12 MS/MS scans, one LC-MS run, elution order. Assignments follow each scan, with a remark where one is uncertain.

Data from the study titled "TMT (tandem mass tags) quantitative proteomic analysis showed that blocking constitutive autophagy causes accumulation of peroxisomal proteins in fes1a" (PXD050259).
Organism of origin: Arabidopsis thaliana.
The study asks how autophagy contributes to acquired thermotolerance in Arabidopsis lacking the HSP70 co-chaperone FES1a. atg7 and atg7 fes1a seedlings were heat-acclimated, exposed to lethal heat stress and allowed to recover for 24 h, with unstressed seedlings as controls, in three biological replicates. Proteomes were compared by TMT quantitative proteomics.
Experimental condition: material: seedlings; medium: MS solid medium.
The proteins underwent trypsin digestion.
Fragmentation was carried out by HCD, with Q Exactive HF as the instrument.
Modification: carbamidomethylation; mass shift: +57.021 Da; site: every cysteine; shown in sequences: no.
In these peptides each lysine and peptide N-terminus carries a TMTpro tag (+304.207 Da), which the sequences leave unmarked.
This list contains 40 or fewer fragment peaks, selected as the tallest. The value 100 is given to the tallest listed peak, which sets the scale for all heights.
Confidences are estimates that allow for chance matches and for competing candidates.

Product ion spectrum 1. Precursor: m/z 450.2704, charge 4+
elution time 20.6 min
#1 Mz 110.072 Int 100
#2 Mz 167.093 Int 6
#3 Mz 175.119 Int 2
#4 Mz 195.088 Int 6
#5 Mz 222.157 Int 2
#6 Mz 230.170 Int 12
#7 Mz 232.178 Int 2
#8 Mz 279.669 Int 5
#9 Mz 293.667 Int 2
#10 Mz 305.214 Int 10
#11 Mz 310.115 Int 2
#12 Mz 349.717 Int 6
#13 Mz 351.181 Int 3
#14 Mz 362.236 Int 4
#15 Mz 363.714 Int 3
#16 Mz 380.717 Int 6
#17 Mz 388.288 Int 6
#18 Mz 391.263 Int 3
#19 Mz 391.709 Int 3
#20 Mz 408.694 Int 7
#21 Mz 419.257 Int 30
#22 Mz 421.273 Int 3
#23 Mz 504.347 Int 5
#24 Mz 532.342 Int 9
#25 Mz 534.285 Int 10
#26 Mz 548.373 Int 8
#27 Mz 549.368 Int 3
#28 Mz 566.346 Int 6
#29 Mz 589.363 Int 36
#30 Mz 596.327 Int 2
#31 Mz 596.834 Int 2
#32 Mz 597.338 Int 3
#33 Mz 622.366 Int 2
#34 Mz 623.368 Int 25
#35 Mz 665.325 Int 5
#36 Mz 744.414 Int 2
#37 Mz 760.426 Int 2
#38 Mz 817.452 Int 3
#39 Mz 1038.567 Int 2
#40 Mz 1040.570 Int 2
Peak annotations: 110.072: Imm-H, 293.667: b3^2, 305.214: cleaved tag, 351.181: b4^2, 362.236: b1, 408.694: b5^2, 421.273: a2, 549.368: y4^2
Candidate: GSHDDVKK - 40%

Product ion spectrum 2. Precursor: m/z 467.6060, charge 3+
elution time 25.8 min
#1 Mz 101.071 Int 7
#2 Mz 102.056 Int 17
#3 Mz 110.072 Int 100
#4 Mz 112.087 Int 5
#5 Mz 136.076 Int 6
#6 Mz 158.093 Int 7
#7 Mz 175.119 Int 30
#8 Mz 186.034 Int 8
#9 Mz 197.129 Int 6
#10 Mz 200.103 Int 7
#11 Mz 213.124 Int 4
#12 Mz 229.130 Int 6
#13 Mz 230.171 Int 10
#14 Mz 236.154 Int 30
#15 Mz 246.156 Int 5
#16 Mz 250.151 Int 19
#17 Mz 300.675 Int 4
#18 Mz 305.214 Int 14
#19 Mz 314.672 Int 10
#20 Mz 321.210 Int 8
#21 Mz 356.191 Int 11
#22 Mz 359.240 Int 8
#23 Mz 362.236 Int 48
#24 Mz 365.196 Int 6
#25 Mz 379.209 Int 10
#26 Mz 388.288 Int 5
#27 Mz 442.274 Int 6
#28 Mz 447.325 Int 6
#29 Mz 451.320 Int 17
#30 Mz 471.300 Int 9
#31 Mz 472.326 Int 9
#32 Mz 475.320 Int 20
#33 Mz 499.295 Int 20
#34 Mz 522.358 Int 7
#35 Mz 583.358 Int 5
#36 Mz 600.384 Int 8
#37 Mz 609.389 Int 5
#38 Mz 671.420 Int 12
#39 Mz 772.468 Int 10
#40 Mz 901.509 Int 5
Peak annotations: 101.071: Imm-Q, 102.056: Imm-E, 110.072: Imm-H, 112.087: Imm-R-NH3, 158.093: y1-NH3, 175.119: y1, 200.103: internal AQ, 229.130: y2-NH3, 246.156: y2, 250.151: b2^2, 305.214: cleaved tag, 314.672: b3^2, 356.191: b4-H2O^2, 359.240: y3, 362.236: b1, 365.196: b4^2, 471.300: a2, 472.326: y4, 499.295: b2, 583.358: y5-NH3, 600.384: y5, 671.420: y6, 772.468: y7, 901.509: y8
Candidate: GHETAQILAR as its M+1 isotope - 99%
Molecular formula: C54[13C]7H103N17[15N]2O18 | Backbone bonds with an ion: 9 of 9

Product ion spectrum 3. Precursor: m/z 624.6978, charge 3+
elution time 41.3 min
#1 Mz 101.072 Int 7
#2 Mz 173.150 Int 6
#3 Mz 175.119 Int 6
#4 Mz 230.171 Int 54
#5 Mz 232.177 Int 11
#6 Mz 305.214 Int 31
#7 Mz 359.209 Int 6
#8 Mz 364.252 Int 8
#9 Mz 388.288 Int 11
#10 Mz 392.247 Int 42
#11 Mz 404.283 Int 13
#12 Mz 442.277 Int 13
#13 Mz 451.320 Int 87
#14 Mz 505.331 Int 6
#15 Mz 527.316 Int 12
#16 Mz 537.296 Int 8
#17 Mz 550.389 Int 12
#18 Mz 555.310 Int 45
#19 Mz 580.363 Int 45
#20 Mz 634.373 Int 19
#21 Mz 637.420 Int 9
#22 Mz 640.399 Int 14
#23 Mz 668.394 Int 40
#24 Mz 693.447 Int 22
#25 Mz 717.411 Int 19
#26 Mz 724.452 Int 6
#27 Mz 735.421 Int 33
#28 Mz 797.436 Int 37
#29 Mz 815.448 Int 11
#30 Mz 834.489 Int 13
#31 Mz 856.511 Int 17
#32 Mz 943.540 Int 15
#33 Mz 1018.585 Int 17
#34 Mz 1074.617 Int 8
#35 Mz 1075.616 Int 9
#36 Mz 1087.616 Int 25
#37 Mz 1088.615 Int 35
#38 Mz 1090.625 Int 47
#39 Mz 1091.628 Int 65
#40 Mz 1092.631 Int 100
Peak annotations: 101.072: Imm-Q, 305.214: cleaved tag, 404.283: b1, 451.320: y1, 505.331: b2, 550.389: y2, 634.373: b3, 637.420: y3, 717.411: b4-H2O, 724.452: y4, 735.421: b4, 834.489: b5
Candidate: VTETVQANSSVK as its M+1 isotope - 98%
Molecular formula: C68[13C]14H141N17[15N]4O27 | Backbone bonds with an ion: 9 of 11

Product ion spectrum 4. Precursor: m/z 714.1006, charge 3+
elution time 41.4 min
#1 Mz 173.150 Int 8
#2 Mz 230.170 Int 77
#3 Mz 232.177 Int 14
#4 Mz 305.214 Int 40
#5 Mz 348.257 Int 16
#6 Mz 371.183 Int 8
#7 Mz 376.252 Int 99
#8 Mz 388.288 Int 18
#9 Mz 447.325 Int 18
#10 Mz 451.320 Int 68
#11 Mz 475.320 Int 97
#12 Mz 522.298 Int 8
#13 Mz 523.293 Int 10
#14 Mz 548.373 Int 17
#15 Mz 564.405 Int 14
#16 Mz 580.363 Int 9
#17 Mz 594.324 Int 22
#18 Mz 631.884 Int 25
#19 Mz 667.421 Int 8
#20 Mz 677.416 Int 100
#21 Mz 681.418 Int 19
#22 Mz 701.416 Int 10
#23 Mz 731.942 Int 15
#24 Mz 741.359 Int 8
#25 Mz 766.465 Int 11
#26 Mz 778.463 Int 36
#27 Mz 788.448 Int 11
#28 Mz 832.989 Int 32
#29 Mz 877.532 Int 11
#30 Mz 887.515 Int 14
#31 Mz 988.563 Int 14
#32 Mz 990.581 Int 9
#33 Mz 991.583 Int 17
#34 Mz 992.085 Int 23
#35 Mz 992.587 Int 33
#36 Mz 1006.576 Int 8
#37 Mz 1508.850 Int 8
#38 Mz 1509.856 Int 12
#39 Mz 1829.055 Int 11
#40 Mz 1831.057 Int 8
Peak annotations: 305.214: cleaved tag, 348.257: a1, 376.252: b1, 447.325: a2, 451.320: y1, 475.320: b2, 580.363: y2, 631.884: b6^2, 677.416: y3, 681.418: b7^2, 701.416: b4, 731.942: b8^2, 778.463: y4, 788.448: internal PEKE, 832.989: y9^2, 877.532: y5, 887.515: internal PEKEV, 988.563: y6-H2O, 1006.576: y6
Candidate: AVPEKEVTPEK as its M+1 isotope - 99%
Molecular formula: C78[13C]21H166N16[15N]6O28 | Backbone bonds with an ion: 9 of 10

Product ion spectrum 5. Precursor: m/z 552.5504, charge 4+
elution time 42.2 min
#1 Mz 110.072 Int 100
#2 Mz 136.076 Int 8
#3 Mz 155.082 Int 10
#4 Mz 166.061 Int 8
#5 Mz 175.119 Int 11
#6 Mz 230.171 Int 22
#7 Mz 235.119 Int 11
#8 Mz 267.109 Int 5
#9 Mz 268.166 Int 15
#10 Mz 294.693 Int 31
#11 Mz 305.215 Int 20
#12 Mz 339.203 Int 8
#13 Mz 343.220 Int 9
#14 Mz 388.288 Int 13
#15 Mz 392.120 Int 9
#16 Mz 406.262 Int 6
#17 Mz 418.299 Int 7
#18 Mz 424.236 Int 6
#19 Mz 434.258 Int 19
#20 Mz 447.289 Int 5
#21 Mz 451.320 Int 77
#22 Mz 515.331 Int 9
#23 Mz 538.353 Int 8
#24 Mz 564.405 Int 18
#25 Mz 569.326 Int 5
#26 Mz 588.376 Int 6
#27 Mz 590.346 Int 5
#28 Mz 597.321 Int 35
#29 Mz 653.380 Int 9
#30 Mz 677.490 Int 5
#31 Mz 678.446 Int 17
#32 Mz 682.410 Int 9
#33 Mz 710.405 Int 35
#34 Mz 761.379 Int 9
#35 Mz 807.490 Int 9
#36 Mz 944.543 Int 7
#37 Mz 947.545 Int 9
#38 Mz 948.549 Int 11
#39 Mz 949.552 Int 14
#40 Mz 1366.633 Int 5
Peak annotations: 110.072: Imm-H, 294.693: y2^2, 305.215: cleaved tag, 343.220: y3^2, 418.299: b1, 451.320: y1, 588.376: y2, 761.379: b10^2
Candidate: IEFRPNTEDDPHK as its M+1 isotope - 70%

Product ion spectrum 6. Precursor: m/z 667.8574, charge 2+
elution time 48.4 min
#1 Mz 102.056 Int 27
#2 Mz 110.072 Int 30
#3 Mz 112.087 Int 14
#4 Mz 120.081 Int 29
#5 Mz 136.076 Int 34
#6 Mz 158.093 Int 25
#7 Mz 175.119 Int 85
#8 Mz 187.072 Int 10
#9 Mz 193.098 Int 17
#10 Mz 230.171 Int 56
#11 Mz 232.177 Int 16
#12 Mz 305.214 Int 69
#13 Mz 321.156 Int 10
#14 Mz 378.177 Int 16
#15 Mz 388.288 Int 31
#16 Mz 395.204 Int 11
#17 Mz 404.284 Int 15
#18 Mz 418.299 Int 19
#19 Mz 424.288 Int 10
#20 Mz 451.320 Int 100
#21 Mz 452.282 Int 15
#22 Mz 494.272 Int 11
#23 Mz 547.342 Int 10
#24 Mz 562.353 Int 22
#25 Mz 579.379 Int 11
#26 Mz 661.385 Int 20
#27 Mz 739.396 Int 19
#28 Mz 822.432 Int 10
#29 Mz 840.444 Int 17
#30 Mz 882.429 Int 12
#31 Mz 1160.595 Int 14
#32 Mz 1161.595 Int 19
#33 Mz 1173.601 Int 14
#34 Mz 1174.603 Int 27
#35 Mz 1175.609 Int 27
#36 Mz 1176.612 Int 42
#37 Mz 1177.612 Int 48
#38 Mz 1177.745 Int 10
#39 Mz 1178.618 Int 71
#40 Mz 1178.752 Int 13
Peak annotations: 102.056: Imm-E, 112.087: Imm-R-NH3, 120.081: Imm-F, 136.076: Imm-Y, 158.093: y1-NH3, 175.119: y1, 305.214: cleaved tag, 321.156: y2-NH3, 378.177: y3-NH3, 395.204: y3, 424.288: a1, 452.282: b1, 494.272: y4, 739.396: b4, 822.432: b5-H2O, 840.444: b5, 882.429: y8
Candidate: FSEATVGYR as its M+1 isotope - 99%
Molecular formula: C54[13C]7H93N13[15N]2O18 | Backbone bonds with an ion: 5 of 8

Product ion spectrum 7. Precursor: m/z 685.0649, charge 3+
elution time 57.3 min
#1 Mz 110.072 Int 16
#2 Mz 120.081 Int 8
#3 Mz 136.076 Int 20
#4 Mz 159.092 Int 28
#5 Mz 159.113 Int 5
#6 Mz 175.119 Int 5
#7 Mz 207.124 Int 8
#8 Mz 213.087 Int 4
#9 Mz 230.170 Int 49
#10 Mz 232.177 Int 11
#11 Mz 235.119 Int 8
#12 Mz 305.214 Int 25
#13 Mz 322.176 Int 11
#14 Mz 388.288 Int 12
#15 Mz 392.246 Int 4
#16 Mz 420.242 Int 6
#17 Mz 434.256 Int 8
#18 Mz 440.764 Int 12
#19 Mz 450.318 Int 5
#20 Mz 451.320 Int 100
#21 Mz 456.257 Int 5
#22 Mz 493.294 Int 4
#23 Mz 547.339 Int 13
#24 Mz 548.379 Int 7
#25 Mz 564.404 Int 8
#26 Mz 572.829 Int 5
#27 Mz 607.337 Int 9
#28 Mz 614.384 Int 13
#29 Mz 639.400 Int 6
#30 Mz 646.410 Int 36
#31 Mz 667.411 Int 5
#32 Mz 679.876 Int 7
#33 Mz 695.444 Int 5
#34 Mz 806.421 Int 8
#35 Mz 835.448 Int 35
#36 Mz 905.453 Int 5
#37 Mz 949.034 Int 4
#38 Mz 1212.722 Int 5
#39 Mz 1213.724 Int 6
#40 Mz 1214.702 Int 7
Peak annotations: 110.072: Imm-H, 136.076: Imm-Y, 305.214: cleaved tag, 434.256: b1, 440.764: b5^2, 451.320: y1, 547.339: b2, 639.400: y3, 646.410: b3
Candidate: ELVPHYLQESTK as its M+1 isotope - 75%

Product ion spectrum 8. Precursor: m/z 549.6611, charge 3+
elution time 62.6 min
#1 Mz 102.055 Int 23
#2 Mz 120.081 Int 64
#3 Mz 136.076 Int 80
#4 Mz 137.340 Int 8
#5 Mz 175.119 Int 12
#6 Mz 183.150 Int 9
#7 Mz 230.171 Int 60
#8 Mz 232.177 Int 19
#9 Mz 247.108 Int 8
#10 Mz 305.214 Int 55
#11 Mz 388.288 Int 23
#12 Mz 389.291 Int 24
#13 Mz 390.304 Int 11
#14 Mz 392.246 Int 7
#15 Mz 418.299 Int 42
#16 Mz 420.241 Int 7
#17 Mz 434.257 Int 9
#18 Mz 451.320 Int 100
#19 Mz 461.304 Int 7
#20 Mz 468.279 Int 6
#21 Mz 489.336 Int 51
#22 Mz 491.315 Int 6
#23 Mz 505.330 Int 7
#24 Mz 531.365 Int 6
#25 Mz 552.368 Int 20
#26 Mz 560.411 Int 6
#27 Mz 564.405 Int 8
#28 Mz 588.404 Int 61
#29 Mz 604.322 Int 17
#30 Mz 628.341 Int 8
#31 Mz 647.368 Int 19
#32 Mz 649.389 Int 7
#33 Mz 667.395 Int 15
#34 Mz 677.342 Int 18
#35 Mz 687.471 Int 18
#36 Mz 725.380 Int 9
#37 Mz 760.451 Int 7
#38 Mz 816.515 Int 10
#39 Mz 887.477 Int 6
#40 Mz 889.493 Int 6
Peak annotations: 102.055: Imm-E, 136.076: Imm-Y, 305.214: cleaved tag, 390.304: a1, 418.299: b1, 451.320: y1, 489.336: b2, 552.368: y2, 560.411: a3, 588.404: b3, 649.389: y3-H2O, 667.395: y3, 687.471: b4, 816.515: b5
Candidate: LAVVEYDTK as its M+1 isotope - 99%
Molecular formula: C63[13C]14H126N12[15N]4O22 | Backbone bonds with an ion: 8 of 8

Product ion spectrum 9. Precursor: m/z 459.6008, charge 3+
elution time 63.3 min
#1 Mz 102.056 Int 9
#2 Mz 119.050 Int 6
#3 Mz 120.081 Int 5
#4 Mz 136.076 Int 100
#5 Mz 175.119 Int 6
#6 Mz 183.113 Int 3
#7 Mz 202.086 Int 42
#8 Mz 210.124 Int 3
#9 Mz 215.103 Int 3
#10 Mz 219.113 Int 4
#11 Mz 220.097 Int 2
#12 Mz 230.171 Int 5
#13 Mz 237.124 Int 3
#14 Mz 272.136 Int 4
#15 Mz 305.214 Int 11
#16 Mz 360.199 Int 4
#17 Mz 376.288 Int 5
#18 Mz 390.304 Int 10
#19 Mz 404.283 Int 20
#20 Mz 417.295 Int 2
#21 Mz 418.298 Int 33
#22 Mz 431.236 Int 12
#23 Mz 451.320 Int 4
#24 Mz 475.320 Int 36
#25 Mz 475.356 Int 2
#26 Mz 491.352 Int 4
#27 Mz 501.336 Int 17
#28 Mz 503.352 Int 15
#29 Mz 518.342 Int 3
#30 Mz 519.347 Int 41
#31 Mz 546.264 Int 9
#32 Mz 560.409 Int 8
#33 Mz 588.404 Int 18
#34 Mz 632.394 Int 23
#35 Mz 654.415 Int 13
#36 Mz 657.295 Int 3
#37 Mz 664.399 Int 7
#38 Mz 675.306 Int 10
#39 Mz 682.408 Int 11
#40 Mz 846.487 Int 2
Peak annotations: 102.056: Imm-E, 175.119: y1, 272.136: y2-NH3, 305.214: cleaved tag, 360.199: y3, 390.304: a1, 418.298: b1, 431.236: y4, 475.320: b2, 546.264: y5, 560.409: a3, 588.404: b3, 657.295: y6-H2O, 675.306: y6
Candidate: LGIIEDAANR as its M+1 isotope - 99%
Molecular formula: C53[13C]7H103N15[15N]2O19 | Backbone bonds with an ion: 8 of 9

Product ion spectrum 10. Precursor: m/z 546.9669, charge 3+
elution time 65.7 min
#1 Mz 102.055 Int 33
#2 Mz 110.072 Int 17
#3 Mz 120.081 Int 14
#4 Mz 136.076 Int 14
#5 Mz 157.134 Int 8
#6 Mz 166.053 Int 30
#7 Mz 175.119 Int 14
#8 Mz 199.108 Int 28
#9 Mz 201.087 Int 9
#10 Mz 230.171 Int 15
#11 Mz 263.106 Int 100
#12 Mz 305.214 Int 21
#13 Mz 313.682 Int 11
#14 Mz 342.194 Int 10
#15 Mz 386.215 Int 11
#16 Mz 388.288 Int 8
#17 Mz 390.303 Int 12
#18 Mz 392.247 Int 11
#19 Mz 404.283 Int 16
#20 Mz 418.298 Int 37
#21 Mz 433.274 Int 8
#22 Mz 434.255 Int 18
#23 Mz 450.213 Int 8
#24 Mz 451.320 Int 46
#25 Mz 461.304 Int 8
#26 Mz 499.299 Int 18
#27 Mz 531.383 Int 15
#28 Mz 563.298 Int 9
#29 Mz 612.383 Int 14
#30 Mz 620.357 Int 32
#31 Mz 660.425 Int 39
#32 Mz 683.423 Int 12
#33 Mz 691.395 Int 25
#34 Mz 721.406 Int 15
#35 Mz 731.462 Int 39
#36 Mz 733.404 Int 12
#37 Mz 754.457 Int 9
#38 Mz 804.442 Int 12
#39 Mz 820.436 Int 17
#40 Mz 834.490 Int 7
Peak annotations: 102.055: Imm-E, 175.119: y1, 305.214: cleaved tag, 386.215: y3-CH4SO, 404.283: b1, 450.213: y3, 499.299: y4-CH4SO, 563.298: y4, 612.383: y5-CH4SO, 620.357: b3, 683.423: y6-CH4SO, 691.395: b4, 754.457: y7-CH4SO, 820.436: b5
Candidate: VSEAEAALLQM[Oxidation]R as its M+1 isotope - 99%
Molecular formula: C63[13C]7H121N17[15N]2O23S | Backbone bonds with an ion: 7 of 11

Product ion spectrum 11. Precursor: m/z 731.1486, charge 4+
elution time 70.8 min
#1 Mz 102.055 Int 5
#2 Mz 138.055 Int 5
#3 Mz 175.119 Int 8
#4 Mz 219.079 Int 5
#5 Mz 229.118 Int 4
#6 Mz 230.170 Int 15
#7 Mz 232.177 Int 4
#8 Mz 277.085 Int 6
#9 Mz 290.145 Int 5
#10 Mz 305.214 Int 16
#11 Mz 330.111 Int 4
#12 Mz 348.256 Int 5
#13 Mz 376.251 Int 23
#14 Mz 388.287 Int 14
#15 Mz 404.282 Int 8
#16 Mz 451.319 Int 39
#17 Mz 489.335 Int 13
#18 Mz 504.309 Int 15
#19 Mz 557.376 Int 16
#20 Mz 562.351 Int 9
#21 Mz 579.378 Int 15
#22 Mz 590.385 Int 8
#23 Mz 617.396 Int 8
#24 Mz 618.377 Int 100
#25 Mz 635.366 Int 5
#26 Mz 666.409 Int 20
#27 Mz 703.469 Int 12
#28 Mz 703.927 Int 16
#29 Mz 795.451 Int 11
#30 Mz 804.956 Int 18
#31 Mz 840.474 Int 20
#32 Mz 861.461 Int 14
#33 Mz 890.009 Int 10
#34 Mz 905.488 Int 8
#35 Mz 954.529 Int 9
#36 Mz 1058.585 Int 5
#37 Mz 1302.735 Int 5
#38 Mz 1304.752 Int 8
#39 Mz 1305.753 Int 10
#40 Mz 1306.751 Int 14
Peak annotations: 102.055: Imm-E, 219.079: internal AM[Oxidation], 229.118: internal LD, 277.085: internal M[Oxidation]E, 305.214: cleaved tag, 348.256: a1, 376.251: b1, 451.319: y1, 504.309: b2, 562.351: y2-NH3, 579.378: y2, 617.396: b3, 635.366: internal KSD, 666.409: y3, 703.927: b7^2, 795.451: y4, 804.956: b9^2, 840.474: b10^2, 861.461: b5, 890.009: b11^2, 954.529: b12^2
Candidate: AQLDELKSDAVEAM[Oxidation]ESQK as its M+1 isotope - 99%
Molecular formula: C106[13C]21H213N25[15N]6O43S | Backbone bonds with an ion: 13 of 17

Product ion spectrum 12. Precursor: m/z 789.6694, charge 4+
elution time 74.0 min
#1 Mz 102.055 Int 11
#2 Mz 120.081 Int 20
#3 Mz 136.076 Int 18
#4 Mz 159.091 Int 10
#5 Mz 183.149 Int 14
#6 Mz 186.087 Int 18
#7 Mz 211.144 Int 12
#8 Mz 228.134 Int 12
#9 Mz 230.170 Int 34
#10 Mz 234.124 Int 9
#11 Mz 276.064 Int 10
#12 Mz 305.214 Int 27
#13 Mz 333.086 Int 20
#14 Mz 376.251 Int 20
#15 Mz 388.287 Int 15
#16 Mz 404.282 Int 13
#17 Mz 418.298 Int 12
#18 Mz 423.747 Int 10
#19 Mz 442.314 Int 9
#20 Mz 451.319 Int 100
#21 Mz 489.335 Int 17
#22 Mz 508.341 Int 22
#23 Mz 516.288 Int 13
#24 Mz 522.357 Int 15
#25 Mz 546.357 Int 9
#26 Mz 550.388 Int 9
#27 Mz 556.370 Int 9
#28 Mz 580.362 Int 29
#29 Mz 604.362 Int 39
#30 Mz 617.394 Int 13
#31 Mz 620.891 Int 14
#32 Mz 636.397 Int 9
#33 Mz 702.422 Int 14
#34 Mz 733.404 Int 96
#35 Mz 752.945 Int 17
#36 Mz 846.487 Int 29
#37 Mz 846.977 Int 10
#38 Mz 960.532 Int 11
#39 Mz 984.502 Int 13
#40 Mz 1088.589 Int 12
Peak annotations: 102.055: Imm-E, 136.076: Imm-Y, 186.087: internal NA, 228.134: internal IN, 276.064: internal CD, 305.214: cleaved tag, 333.086: internal CDG, 376.251: b1, 442.314: y2^2, 451.319: y1, 489.335: b2, 556.370: y4^2, 604.362: b3, 620.891: y5^2, 702.422: y6^2, 733.404: b4, 752.945: y7^2, 846.487: b5, 846.977: y9^2, 960.532: b6, 984.502: y11^2, 1088.589: b8
Candidate: ALDEINAGVCDGMTYEEVKK as its M+1 isotope - 99%
Molecular formula: C118[13C]21H227N27[15N]6O44S2 | Backbone bonds with an ion: 15 of 19